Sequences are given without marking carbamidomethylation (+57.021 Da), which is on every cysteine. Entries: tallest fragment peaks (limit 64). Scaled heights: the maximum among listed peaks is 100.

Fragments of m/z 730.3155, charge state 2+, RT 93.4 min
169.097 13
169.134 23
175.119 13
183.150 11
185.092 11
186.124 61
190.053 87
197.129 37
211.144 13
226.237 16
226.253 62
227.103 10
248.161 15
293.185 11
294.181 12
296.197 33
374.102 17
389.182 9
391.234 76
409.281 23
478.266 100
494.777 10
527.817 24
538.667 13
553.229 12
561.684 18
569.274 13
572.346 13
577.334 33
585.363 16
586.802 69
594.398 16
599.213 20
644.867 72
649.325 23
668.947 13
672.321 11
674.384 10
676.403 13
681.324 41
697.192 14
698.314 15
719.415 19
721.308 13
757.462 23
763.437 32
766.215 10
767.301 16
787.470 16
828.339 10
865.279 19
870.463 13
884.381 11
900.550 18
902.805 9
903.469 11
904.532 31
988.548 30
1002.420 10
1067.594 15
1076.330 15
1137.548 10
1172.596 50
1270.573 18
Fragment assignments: y2 at 294.181; y3 at 391.234; y4 at 478.266; y5 at 577.334; y6 at 676.403; y7 at 763.437; y9 at 988.548; y9++ at 494.777; y11 at 1270.573; b1 at 190.053; b5 at 697.192; y10-H2O++ at 569.274; y11-H3PO4 at 1172.596; y11-H3PO4++ at 586.802; b3-H3PO4 at 374.102; b5-H3PO4 at 599.213; b6-H2O at 766.215; b7-H2O at 865.279; b8-H3PO4 at 884.381; parent-H3PO4++ at 681.324; parent-CH4SO++ at 698.314; parent-H2O++ at 721.308; internal-SP at 185.092
Rank 1: [+42.0106]-M[+15.9949]DS[+79.9663]PQSVVSPFK
Chance of being right: 0.99
Not ruled out: n/a
Modifications: acetylation on the N-terminus, oxidation on M1 and phosphorylation on S3 | Molecular formula: C60H95N14O24PS | Mass error: +4.3 ppm | Explained intensity: 47% | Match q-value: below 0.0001

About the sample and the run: Organism(s): Arabidopsis thaliana. The study tracks how the Arabidopsis phosphoproteome responds to abscisic acid over time in shoots and roots. Two-week-old wild-type Col-0 seedlings were treated with 50 µM ABA for 0, 15, 30 and 90 min, with three independent biological replicates per condition. Experimental condition: strain: Col-0; genotype: wild type; material: shoot; treatment: abscisic acid (ABA); dose: 50 µM; time: 90 min; extract: phosphopeptide enrichment (HAMMOC). For digestion, trypsin was used. MS/MS on Q Exactive, fragmentation by HCD.